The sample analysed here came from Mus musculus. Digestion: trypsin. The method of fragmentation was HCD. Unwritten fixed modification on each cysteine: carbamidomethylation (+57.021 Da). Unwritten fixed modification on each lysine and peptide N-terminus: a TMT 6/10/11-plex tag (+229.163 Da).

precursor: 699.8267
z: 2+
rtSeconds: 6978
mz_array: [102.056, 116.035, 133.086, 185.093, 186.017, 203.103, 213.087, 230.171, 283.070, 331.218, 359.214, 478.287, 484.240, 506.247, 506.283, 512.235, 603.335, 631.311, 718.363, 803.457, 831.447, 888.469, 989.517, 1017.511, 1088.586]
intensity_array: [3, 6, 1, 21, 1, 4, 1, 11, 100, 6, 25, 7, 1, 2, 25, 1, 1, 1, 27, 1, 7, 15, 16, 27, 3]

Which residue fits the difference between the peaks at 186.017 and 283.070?
Here the gap is 97.053, a match for proline (P) with its residue mass of 97.053.

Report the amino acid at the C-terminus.
It is serine (S).

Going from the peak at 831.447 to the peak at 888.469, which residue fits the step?
The gap equals 57.022 and corresponds to glycine (G), which has a residue mass of 57.021.

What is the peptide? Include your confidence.
1. EFPDLGEVPS[Phospho] [high]

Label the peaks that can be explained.
y1 = 186.017; y2 = 283.070; b1 = 359.214; b2 = 506.283; b3 = 603.335; b4 = 718.363; b5 = 831.447; b6 = 888.469; b7 = 1017.511; y2-H3PO4 = 185.093; a1 = 331.218; a2 = 478.287; a5 = 803.457; a7 = 989.517; int(PD) = 213.087; int(PDLGE) = 512.235; immonium E = 102.056; intact tag = 230.171